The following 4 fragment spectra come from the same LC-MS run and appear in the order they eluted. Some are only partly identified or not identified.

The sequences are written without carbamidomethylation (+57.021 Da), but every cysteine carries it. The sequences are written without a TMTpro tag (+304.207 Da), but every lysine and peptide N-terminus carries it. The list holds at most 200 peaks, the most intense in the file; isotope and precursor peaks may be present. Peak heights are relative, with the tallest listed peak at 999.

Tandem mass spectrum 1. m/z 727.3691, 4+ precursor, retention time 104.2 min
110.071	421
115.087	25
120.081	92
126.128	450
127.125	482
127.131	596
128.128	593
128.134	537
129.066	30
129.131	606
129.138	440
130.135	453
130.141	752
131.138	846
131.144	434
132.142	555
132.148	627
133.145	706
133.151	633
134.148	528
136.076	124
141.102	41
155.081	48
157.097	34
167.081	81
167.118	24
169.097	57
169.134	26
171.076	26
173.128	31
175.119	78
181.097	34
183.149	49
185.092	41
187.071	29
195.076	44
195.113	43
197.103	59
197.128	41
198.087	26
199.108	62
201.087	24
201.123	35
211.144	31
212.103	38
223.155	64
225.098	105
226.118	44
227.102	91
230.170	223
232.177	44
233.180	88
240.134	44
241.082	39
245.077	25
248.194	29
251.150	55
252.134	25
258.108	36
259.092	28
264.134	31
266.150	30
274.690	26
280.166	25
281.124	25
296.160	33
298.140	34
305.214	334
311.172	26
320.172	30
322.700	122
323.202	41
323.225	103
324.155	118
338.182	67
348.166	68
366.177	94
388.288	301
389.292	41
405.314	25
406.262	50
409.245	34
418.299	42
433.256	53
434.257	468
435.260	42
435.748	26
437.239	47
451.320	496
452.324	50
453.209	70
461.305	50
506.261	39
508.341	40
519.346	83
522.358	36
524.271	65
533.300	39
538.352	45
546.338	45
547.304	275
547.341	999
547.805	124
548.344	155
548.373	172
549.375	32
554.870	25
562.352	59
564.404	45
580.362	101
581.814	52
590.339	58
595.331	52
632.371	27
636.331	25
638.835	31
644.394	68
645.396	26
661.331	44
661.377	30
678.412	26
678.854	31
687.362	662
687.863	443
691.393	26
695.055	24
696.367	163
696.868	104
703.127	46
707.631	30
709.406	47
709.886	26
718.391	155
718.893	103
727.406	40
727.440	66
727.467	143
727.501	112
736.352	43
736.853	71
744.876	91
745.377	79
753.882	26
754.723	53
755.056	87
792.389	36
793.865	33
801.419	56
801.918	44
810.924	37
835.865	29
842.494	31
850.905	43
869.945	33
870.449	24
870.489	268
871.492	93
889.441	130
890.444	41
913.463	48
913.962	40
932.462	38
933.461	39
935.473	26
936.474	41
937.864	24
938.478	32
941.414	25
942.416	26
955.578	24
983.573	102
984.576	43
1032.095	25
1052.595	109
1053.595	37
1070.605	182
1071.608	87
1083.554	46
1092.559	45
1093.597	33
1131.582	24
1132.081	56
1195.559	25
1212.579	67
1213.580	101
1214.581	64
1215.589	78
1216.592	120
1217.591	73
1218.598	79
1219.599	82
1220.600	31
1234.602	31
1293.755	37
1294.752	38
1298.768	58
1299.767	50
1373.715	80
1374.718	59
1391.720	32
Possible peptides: {"ELPPELSHLDPNS[+79.9663]PMREEK": 0.99}
Cleavages seen: 13 of 18
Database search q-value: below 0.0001
Protein match: Chromatin remodeling regulator CECR2 (CECR2, Q9BXF3)
Stretches of unproven order: P4-E5, H8-L9, P11-S13, P14-M15
Peaks accounted for: [(110.07, "H immonium"), (126.13, "tag reporter"), (127.13, "tag reporter"), (127.13, "tag reporter"), (128.13, "tag reporter"), (128.13, "tag reporter"), (129.13, "tag reporter"), (129.14, "tag reporter"), (130.14, "tag reporter"), (130.14, "tag reporter"), (131.14, "tag reporter"), (131.14, "tag reporter"), (132.14, "tag reporter"), (132.15, "tag reporter"), (133.15, "tag reporter"), (133.15, "tag reporter"), (134.15, "tag reporter"), (167.12, "int PP-CO"), (173.13, "int LS-CO"), (183.15, "int LP-CO"), (195.11, "int PP"), (197.10, "int SH-CO"), (199.11, "int PE-CO"), (201.12, "int LS"), (211.14, "int LP"), (212.10, "int PN"), (223.16, "int HL-CO"), (225.10, "int SH"), (227.10, "int PE"), (241.08, "int EE-H2O"), (251.15, "int HL"), (259.09, "int EE"), (305.21, "cleaved tag"), (320.17, "int LSH-H2O"), (324.16, "int PPE"), (338.18, "int LSH"), (366.18, "int HLD"), (406.26, "a_1"), (433.26, "y_4^2+"), (434.26, "b_1"), (435.26, "b_1 13C"), (437.24, "int LPPE"), (451.32, "y_1"), (452.32, "y_1 13C"), (453.21, "int SHLD"), (519.35, "a_2"), (524.27, "int PPELS"), (547.30, "y_6^2+"), (547.34, "b_2"), (547.81, "y_6^2+ 13C"), (548.34, "b_2 13C"), (562.35, "y_2-H2O"), (580.36, "y_2"), (581.81, "y_7-H3PO4^2+"), (595.33, "b_8-H2O^2+"), (638.84, "y_8-H3PO4^2+"), (644.39, "b_3"), (645.40, "b_3 13C"), (661.33, "int PPELSH"), (687.36, "y_9-H3PO4^2+"), (687.86, "y_9-H3PO4^2+ 13C"), (691.39, "y_3-H2O"), (709.41, "y_3"), (718.39, "b_10^2+"), (718.89, "b_10^2+ 13C"), (736.35, "y_9^2+"), (736.85, "y_9^2+ 13C"), (744.88, "y_10-H3PO4^2+"), (745.38, "y_10-H3PO4^2+ 13C"), (793.87, "y_10^2+"), (801.42, "y_11-H3PO4^2+"), (801.92, "y_11-H3PO4^2+ 13C"), (842.49, "a_5"), (869.95, "y_12-H3PO4^2+"), (870.45, "y_12-H3PO4^2+ 13C"), (870.49, "b_5"), (871.49, "b_5 13C"), (913.46, "y_13-H3PO4^2+"), (913.96, "y_13-H3PO4^2+ 13C"), (955.58, "a_6"), (983.57, "b_6"), (984.58, "b_6 13C"), (1052.60, "b_7-H2O"), (1053.60, "b_7-H2O 13C"), (1070.61, "b_7"), (1071.61, "b_7 13C"), (1093.60, "y_6"), (1131.58, "y_17-H3PO4^2+"), (1132.08, "y_17-H3PO4^2+ 13C"), (1373.72, "y_9-H3PO4"), (1374.72, "y_9-H3PO4 13C")]

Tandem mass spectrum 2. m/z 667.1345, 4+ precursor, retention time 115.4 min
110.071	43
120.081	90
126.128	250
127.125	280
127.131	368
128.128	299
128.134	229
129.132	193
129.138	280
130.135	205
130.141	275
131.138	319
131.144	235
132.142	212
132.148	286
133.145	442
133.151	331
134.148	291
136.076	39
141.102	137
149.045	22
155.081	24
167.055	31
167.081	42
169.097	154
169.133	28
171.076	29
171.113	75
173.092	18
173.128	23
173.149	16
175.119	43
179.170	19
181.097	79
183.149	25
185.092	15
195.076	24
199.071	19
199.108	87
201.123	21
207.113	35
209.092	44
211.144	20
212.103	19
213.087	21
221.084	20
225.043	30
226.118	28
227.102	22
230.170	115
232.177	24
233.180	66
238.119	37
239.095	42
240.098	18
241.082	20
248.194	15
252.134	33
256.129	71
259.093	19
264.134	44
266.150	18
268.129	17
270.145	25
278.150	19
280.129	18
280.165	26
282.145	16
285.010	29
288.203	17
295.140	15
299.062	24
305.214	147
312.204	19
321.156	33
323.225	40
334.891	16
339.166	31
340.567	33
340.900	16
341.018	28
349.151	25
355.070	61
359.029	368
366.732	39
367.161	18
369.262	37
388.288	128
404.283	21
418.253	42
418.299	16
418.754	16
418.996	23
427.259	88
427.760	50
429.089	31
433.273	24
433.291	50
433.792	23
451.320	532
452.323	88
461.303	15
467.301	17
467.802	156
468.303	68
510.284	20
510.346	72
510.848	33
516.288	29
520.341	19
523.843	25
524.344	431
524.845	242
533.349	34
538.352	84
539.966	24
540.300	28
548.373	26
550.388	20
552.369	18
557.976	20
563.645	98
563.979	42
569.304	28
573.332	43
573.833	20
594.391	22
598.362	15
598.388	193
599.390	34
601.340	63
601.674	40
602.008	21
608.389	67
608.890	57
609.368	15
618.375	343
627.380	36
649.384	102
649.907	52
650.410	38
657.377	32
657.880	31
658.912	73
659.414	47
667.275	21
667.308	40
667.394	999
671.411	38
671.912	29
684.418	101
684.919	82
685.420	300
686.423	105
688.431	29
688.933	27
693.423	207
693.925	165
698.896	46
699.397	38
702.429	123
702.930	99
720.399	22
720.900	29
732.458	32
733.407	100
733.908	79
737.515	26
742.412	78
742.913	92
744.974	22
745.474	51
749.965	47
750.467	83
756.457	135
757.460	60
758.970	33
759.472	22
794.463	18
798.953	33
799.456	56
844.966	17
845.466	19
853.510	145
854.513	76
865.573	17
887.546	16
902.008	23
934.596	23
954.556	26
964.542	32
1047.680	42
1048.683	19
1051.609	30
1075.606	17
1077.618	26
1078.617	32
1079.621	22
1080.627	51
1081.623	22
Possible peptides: {"KQS[+79.9663]LPATSIPTPASFK": 0.99}
Cleavages seen: 11 of 15
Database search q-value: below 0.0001
Protein match: E3 SUMO-protein ligase RanBP2 (RANBP2, P49792)
Stretches of unproven order: S3-L4, P5-A6, T7-I9
Peaks accounted for: [(120.08, "F immonium"), (126.13, "tag reporter"), (127.13, "tag reporter"), (127.13, "tag reporter"), (128.13, "tag reporter"), (128.13, "tag reporter"), (129.13, "tag reporter"), (129.14, "tag reporter"), (130.14, "tag reporter"), (130.14, "tag reporter"), (131.14, "tag reporter"), (131.14, "tag reporter"), (132.14, "tag reporter"), (132.15, "tag reporter"), (133.15, "tag reporter"), (133.15, "tag reporter"), (134.15, "tag reporter"), (141.10, "int PA-CO"), (155.08, "int AT-H2O"), (169.10, "int PA"), (171.11, "int PT-CO"), (173.09, "int AT"), (173.13, "int SI-CO"), (181.10, "int PT-H2O"), (183.15, "int LP-CO"), (199.11, "int PT"), (201.12, "int SI"), (211.14, "int LP"), (238.12, "int PAS-H2O"), (252.13, "int PAT-H2O"), (256.13, "int PAS"), (270.15, "int PAT"), (305.21, "cleaved tag"), (369.26, "b_1^2+"), (418.25, "y_5-H2O^2+"), (418.75, "y_5-H2O^2+ 13C"), (427.26, "y_5^2+"), (427.76, "y_5^2+ 13C"), (433.29, "b_2^2+"), (433.79, "b_2^2+ 13C"), (451.32, "y_1"), (452.32, "y_1 13C"), (467.80, "b_3-H3PO4^2+"), (468.30, "b_3-H3PO4^2+ 13C"), (524.34, "b_4-H3PO4^2+"), (524.85, "b_4-H3PO4^2+ 13C"), (573.33, "b_4^2+"), (573.83, "b_4^2+ 13C"), (598.39, "y_2"), (599.39, "y_2 13C"), (608.39, "b_6-H3PO4^2+"), (608.89, "b_6-H3PO4^2+ 13C"), (657.38, "b_6^2+"), (657.88, "b_6^2+ 13C"), (658.91, "b_7-H3PO4^2+"), (659.41, "b_7-H3PO4^2+ 13C"), (685.42, "y_3"), (686.42, "y_3 13C"), (698.90, "b_7-H2O^2+"), (699.40, "b_7-H2O^2+ 13C"), (702.43, "b_8-H3PO4^2+"), (702.93, "b_8-H3PO4^2+ 13C"), (737.52, "b_1"), (742.41, "b_8-H2O^2+"), (742.91, "b_8-H2O^2+ 13C"), (756.46, "y_4"), (757.46, "y_4 13C"), (758.97, "b_9-H3PO4^2+"), (759.47, "b_9-H3PO4^2+ 13C"), (798.95, "b_9-H2O^2+"), (799.46, "b_9-H2O^2+ 13C"), (853.51, "y_5"), (854.51, "y_5 13C"), (865.57, "b_2"), (934.60, "b_3-H3PO4"), (954.56, "y_6"), (1047.68, "b_4-H3PO4"), (1048.68, "b_4-H3PO4 13C"), (1051.61, "y_7")]

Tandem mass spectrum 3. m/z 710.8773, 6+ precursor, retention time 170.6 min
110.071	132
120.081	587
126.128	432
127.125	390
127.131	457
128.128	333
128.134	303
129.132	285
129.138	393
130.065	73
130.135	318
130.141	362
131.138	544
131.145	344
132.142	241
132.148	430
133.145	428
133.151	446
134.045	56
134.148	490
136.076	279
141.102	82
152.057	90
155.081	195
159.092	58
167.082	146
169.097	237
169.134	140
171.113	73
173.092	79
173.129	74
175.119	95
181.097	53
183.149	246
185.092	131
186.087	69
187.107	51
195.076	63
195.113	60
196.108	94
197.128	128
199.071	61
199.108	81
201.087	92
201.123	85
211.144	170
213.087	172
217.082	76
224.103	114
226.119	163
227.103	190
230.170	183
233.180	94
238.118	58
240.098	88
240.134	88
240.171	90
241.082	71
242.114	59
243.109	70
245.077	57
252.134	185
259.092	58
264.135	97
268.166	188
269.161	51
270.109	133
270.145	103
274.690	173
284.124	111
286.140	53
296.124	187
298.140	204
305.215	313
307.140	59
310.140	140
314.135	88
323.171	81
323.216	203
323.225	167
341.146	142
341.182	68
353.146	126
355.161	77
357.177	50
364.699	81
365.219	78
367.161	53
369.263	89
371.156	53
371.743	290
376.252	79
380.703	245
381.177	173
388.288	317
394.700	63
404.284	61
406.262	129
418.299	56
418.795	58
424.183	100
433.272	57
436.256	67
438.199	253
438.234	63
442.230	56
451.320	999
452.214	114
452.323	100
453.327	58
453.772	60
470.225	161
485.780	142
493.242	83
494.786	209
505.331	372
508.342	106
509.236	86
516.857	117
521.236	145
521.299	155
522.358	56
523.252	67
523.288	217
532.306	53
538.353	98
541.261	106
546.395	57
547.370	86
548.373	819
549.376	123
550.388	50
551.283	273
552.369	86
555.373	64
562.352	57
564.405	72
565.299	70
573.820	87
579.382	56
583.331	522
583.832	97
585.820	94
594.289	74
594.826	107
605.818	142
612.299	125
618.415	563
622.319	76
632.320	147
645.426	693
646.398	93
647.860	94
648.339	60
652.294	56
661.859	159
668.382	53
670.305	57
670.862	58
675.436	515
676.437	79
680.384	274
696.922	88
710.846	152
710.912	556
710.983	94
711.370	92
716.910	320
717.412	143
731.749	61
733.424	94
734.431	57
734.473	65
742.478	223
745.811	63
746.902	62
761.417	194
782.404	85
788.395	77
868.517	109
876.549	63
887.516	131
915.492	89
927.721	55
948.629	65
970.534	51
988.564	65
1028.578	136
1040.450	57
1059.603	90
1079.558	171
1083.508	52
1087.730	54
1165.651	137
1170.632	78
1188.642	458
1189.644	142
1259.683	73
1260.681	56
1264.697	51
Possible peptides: {"TVLGPDTAEPATAEAAVAPPDAGLPLPGLPAEGS[+79.9663]PPPK": 0.90}
Cleavages seen: 13 of 37
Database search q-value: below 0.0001
Protein match: A-kinase anchor protein 1, mitochondrial (AKAP1, Q92667)
Stretches of unproven order: P5-D6, P10-L29, P30-S34
Peaks accounted for: [(126.13, "tag reporter"), (127.13, "tag reporter"), (127.13, "tag reporter"), (128.13, "tag reporter"), (128.13, "tag reporter"), (129.13, "tag reporter"), (129.14, "tag reporter"), (130.14, "tag reporter"), (130.14, "tag reporter"), (131.14, "tag reporter"), (131.15, "tag reporter"), (132.14, "tag reporter"), (132.15, "tag reporter"), (133.15, "tag reporter"), (133.15, "tag reporter"), (134.15, "tag reporter"), (252.13, "int PAT-H2O"), (268.17, "int LGP"), (270.11, "int GPD"), (270.15, "int PAT"), (274.69, "y_2^2+"), (284.12, "int PDA"), (296.12, "int PDT-H2O"), (298.14, "int AEP"), (305.22, "cleaved tag"), (310.14, "int PPD"), (314.14, "int PDT"), (323.22, "y_3^2+"), (341.15, "int PDAG"), (341.18, "int PATA"), (355.16, "int PAEG"), (357.18, "int DAGL"), (365.22, "int VAPP"), (371.16, "int GPDT"), (371.74, "y_4^2+"), (381.18, "int APPD"), (406.26, "b_1"), (436.26, "int PGLPA"), (438.20, "int PPDAG"), (451.32, "y_1"), (452.32, "y_1 13C"), (453.33, "y_1 13C2"), (470.23, "int PATAE"), (505.33, "b_2"), (541.26, "int PATAEA"), (548.37, "y_2"), (549.38, "y_2 13C"), (551.28, "int PPDAGL"), (565.30, "int PGLPAE"), (583.33, "y_9-H3PO4^2+"), (583.83, "y_9-H3PO4^2+ 13C"), (618.42, "b_3"), (632.32, "y_9^2+"), (645.43, "y_3"), (668.38, "y_11-H3PO4^2+"), (675.44, "b_4"), (676.44, "b_4 13C"), (716.91, "y_12-H3PO4^2+"), (717.41, "y_12-H3PO4^2+ 13C"), (742.48, "y_4"), (868.52, "y_6-H3PO4"), (887.52, "b_6"), (988.56, "b_7"), (1059.60, "b_8"), (1165.65, "y_9-H3PO4"), (1170.63, "b_9-H2O"), (1188.64, "b_9"), (1189.64, "b_9 13C")]

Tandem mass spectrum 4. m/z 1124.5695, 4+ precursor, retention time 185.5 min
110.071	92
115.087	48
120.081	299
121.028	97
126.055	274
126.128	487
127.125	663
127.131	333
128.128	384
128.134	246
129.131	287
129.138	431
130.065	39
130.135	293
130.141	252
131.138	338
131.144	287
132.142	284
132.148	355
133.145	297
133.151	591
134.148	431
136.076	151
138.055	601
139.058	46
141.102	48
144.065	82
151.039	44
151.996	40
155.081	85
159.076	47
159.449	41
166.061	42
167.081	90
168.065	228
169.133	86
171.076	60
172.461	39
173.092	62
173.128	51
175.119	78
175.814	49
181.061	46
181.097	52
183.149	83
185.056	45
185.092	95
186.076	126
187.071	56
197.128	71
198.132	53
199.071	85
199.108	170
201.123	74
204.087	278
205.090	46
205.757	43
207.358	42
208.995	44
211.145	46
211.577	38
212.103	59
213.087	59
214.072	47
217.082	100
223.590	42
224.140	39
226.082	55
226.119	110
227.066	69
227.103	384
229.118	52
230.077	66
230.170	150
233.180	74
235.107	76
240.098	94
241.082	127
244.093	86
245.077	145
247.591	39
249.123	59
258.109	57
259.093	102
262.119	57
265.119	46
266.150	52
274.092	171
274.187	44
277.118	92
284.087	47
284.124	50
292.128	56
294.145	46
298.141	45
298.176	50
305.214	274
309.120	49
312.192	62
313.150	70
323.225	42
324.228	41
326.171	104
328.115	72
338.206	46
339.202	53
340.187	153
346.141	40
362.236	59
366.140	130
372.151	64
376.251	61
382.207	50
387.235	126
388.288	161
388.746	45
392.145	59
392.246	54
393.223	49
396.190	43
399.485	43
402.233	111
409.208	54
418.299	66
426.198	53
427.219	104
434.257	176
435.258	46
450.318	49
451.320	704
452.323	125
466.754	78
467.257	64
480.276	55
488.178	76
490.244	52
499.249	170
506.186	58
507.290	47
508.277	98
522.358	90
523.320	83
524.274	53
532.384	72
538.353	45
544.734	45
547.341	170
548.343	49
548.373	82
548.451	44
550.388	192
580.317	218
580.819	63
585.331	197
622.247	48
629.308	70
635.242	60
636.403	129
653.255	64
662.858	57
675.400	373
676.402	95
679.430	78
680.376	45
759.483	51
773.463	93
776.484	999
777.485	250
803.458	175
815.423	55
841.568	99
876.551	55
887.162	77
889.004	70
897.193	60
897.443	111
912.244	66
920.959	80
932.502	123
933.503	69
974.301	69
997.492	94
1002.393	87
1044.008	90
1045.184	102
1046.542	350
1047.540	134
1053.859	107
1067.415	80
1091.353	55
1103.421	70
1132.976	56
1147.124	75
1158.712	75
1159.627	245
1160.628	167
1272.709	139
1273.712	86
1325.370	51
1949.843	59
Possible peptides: {"ELQQENIIS[+79.9663]FFEDNFVPEISVTTPSQNEVPEVK": 0.45, "ELQQENIISFFEDNFVPEISVTT[+79.9663]PSQNEVPEVK": 0.25, "ELQQENIISFFEDNFVPEIS[+79.9663]VTTPSQNEVPEVK": 0.10, "ELQQENIISFFEDNFVPEISVT[+79.9663]TPSQNEVPEVK": 0.05}
Protein match: Amphiphysin (AMPH, P49418)
Peaks accounted for, taking the likeliest candidate: [(120.08, "F immonium"), (126.13, "tag reporter"), (127.13, "tag reporter"), (127.13, "tag reporter"), (128.13, "tag reporter"), (128.13, "tag reporter"), (129.13, "tag reporter"), (129.14, "tag reporter"), (130.14, "tag reporter"), (130.14, "tag reporter"), (131.14, "tag reporter"), (131.14, "tag reporter"), (132.14, "tag reporter"), (132.15, "tag reporter"), (133.15, "tag reporter"), (133.15, "tag reporter"), (134.15, "tag reporter"), (305.21, "cleaved tag"), (313.15, "int PSQ"), (326.17, "int VPE"), (340.19, "int PEI"), (372.15, "int QEN"), (388.75, "y_4^2+"), (392.15, "int FED"), (427.22, "int PEIS"), (434.26, "b_1"), (435.26, "b_1 13C"), (451.32, "y_1"), (452.32, "y_1 13C"), (499.25, "int LQQE"), (506.19, "int FEDN"), (547.34, "b_2"), (548.34, "b_2 13C"), (550.39, "y_2"), (675.40, "b_3"), (676.40, "b_3 13C"), (679.43, "y_3"), (776.48, "y_4"), (777.49, "y_4 13C"), (803.46, "b_4"), (932.50, "b_5"), (933.50, "b_5 13C"), (1046.54, "b_6"), (1047.54, "b_6 13C"), (1159.63, "b_7"), (1160.63, "b_7 13C"), (1272.71, "b_8"), (1273.71, "b_8 13C")]

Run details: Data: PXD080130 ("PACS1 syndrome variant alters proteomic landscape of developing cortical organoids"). Sample species: Homo sapiens. Sample details: material: cortical organoids. Digestion was done with trypsin. Instrument and fragmentation method: Orbitrap Fusion Lumos, HCD.